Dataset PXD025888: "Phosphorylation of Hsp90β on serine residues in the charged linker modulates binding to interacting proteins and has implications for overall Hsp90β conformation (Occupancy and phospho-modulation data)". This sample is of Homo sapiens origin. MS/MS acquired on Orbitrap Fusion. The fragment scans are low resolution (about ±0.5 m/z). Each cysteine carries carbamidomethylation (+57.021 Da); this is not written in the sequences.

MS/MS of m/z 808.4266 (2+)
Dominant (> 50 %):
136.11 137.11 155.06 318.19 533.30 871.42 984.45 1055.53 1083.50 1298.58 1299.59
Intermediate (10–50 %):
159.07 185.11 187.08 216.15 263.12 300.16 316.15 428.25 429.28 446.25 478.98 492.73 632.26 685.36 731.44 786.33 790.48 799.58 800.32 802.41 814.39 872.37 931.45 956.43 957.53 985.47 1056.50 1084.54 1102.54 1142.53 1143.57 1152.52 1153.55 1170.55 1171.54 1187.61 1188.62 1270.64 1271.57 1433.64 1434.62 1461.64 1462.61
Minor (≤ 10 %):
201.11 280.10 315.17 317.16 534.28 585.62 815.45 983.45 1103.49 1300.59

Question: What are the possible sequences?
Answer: LR(+10.01)EFEEGLVSQYK(+8.01) (prob. 99%)

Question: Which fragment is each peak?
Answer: Imm-Y (136.11), y1-H2O (137.11), y1 (155.06), b2-NH3 (263.12), b2 (280.10), y2-H2O (300.16), y2 (318.19), y3-H2O (428.25), y3-NH3 (429.28), y3 (446.25), b8++ (492.73), y4 (533.30), y4 isotope (534.28), y5 (632.26), b5 (685.36), b12++ (731.44), a6 (786.33), precursor-H2O++ (799.58), y7 (802.41), b6 (814.39), b6 isotope (815.45), b7 (871.42), b7 isotope (872.37), y8 (931.45), b8 (984.45), b8 isotope (985.47), b9 (1083.50), b9 isotope (1084.54), a10 (1142.53), b10-H2O (1152.52), b10 (1170.55), b10 isotope (1171.54), b11 (1298.58), b11 isotope (1299.59), a12 (1433.64), b12 (1461.64), b12 isotope (1462.61)

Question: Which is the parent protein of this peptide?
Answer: Nucleolar complex protein 3 homolog (NOC3L, Q8WTT2), residues 294 to 306.

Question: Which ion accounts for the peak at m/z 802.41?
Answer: m/z 802.41 is identified as y7, representing the last 7 residues (GLVSQYK), charge 1+.

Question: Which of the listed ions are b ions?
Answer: b2, b5, b6, b7, b8, b9, b10, b11 and b12.

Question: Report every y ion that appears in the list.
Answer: y1, y2, y3, y4, y5, y7 and y8.